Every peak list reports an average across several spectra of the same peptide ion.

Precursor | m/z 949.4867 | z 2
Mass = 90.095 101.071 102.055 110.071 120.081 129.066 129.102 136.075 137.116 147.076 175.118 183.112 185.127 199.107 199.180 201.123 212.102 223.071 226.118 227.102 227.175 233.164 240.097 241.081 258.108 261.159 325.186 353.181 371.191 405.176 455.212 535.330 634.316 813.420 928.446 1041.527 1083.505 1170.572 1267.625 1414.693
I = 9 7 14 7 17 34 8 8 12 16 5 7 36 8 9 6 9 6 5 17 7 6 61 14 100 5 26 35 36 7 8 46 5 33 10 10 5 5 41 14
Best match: EQIIFPEIDYDK[Label:13C(6)15N(2)]VDR[Label:13C(6)15N(4)], 0.99
Modified residues: a heavy SILAC label on K12 and a heavy SILAC label on R15 | Formula: C73[13C]12H130N14[15N]6O28 | Bond coverage: 10 of 14
Marked peaks:
ion	m/z
imm(Q)	101.071
a_1	102.055
imm(F)	120.081
imm(Y)	136.075
y_1	185.127
internal-PE-CO	199.107
internal-II-CO	199.180
internal-PE	227.102
internal-II	227.175
internal-IF-CO	233.164
b_2-H2O	240.097
b_2-NH3	241.081
b_2	258.108
internal-IF	261.159
b_3-H2O	353.181
b_3	371.191
internal-PEID	455.212
y_4	535.330
y_10 2+	634.316
y_6	813.420
y_7	928.446
y_8	1041.527
y_9	1170.572
y_10	1267.625
y_11	1414.693

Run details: Sample from Escherichia coli. Fragmentation | HCD.